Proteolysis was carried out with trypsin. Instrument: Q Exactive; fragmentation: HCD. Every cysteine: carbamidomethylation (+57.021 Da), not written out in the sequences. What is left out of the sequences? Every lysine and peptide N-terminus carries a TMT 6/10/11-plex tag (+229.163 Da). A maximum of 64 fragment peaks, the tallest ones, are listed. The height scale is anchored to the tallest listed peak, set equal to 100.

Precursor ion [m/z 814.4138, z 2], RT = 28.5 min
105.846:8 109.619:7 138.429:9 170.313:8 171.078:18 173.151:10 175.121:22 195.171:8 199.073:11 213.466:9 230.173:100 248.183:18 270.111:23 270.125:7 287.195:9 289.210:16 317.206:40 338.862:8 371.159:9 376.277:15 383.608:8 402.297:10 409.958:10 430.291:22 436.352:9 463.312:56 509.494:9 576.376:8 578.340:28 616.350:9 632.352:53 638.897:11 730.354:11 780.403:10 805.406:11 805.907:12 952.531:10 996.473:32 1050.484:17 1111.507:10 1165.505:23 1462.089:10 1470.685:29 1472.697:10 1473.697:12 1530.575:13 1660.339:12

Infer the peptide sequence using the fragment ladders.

With m/z 814.4138 and charge 2+, the precursor has a neutral mass of 1626.813 Da.

y series from the C-terminal end, starting value H2O + H+ (19.018):
y1 376.277: +357.259 = K(+229.16)
y2 463.312: +87.035 = S
y3 578.340: +115.028 = D
y5 780.403: +202.063 = perhaps A + M, or D + S (order unknown)
y7 996.473: +216.070 = perhaps D + T, or E + S (order unknown)
y8 1111.507: +115.034 = D
Mass difference, last y ion to MH+: 516.31 = perhaps M + R, after taking off the terminal +229.16 (order unknown)

b ladder, starting at 1.007 for a proton, read from the N-terminus:
b1 317.206: +316.199 = S with the terminal +229.16
b2 430.291: +113.085 = L/I
b4 632.352: +202.061 = perhaps A + M, or D + S (order unknown)
b? 1050.484: +418.132 = unidentified residues
b? 1165.505: +115.021 = D
Mass difference, last b ion to MH+ minus H2O: 444.30 = perhaps K(+229.16) + S (order unknown)

The complement of y 1111.507 lies 87.03 from b 430.291: S

So far the sequence reads SLSD<gap 216.070><gap 202.063>DSK, with masses in place of the unread parts. I and L are not distinguished.

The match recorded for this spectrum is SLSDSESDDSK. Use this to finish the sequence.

216.070: SE, 216.075 by calculation
202.063: SD, 202.059 by calculation
The peptide's calculated mass is 1626.799 Da.

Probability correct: 99%
Fragment annotation: y1 +K at 376.277 | y2 +S at 463.312 | y3 +D at 578.340 | y5 +SD at 780.403 | y7 +SE at 996.473 | y8 +D at 1111.507 | b1 +S at 317.206 | b2 +L at 430.291 | b4 +SD at 632.352 | b8 at 1050.484 | b9 +D at 1165.505 | a1 at 289.210 | a2 at 402.297 | prec-H2O^2 at 805.406 | prec-NH3^2 at 805.907 | whole tag at 230.173